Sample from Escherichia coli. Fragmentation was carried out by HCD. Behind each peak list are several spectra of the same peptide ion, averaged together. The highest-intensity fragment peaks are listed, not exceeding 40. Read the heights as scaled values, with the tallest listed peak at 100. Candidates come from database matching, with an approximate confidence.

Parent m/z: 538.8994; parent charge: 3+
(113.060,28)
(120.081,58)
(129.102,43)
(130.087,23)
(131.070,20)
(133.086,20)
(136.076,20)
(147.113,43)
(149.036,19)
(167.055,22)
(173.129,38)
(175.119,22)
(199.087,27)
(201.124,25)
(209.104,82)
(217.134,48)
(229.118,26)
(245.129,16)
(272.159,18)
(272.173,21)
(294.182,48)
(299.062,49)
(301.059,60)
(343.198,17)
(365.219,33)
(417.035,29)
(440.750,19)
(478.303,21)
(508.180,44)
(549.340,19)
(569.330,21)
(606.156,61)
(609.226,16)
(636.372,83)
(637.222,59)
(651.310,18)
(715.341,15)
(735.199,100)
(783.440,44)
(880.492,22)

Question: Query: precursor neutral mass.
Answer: In daltons, 1613.676, from (m/z − 1.00728) × 3.

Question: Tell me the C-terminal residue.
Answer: That is lysine (K).

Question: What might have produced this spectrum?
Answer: HAS[Phospho]DDEPFSALAFK
Est. probability: 99%
Close rivals: -

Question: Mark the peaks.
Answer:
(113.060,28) [?]
(120.081,58) [immonium F]
(129.102,43) [y1-18]
(130.087,23) [y1-17]
(131.070,20) [?]
(133.086,20) [?]
(136.076,20) [?]
(147.113,43) [y1]
(149.036,19) [?]
(167.055,22) [?]
(173.129,38) [?]
(175.119,22) [?]
(199.087,27) [?]
(201.124,25) [?]
(209.104,82) [b2]
(217.134,48) [int PF-28]
(229.118,26) [?]
(245.129,16) [int PF]
(272.159,18) [int SAL]
(272.173,21) [?]
(294.182,48) [y2]
(299.062,49) [?]
(301.059,60) [?]
(343.198,17) [int SALA]
(365.219,33) [y3]
(417.035,29) [?]
(440.750,19) [y8(2+)]
(478.303,21) [y4]
(508.180,44) [b5-98]
(549.340,19) [y5]
(569.330,21) [?]
(606.156,61) [b5]
(609.226,16) [?]
(636.372,83) [y6]
(637.222,59) [b6-98]
(651.310,18) [?]
(715.341,15) [?]
(735.199,100) [b6]
(783.440,44) [y7]
(880.492,22) [y8]